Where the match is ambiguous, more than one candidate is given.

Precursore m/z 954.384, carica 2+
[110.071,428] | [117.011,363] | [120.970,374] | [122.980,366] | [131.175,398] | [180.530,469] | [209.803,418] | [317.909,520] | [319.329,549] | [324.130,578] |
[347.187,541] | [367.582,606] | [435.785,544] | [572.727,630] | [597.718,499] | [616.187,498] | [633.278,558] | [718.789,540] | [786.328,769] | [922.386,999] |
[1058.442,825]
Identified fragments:
110.071,imm. H
324.130,b3+
633.278,y5+
786.328,b7-CH4SO+
922.386,precursor-CH4SO++
1058.442,y8+
Candidate: GEHM(ox)NHQFYDNEQDK [60%]
Precursor neutral mass: 1906.753 Da

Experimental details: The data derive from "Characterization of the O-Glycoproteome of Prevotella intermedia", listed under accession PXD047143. The origin of the sample is Prevotella intermedia ATCC 25611 = DSM 20706. Sample conditions: strain: ATCC 25611. Enzyme used for proteolysis: trypsin. The peptides were measured on Orbitrap Fusion Lumos.